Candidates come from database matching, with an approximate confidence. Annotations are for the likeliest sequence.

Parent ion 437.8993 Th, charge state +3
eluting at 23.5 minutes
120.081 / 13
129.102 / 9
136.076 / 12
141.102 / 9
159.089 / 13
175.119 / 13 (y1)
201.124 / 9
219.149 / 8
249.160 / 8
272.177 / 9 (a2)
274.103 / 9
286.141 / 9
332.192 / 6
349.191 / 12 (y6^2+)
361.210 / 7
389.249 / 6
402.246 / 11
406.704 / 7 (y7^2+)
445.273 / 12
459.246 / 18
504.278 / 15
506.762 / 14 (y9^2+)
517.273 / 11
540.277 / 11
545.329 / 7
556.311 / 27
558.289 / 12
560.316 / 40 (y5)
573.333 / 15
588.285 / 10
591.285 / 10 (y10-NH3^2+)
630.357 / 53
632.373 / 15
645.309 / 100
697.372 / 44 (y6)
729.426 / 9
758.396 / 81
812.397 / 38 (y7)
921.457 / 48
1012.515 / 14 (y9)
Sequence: LWSLDHNASLR
Estimated confidence: secure
Modifications: none
Precursor error: +2.2 ppm
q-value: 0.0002
Order taken from the database: L1-W2, S3-L4, N7-L10
Further peaks fit a co-eluting peptide: TGDIYLGEFHR, 3+, precursor 436.55. Ions: 274.103 is b3 | 459.246 is y3 | 588.285 is y4 | 645.309 is y5 | 758.396 is y6 | 921.457 is y7

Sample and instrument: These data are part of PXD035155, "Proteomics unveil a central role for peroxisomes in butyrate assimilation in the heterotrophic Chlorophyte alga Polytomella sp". This one is from Polytomella sp. SAG 198.80. Protease for the digest: trypsin. The data come from Q Exactive HF.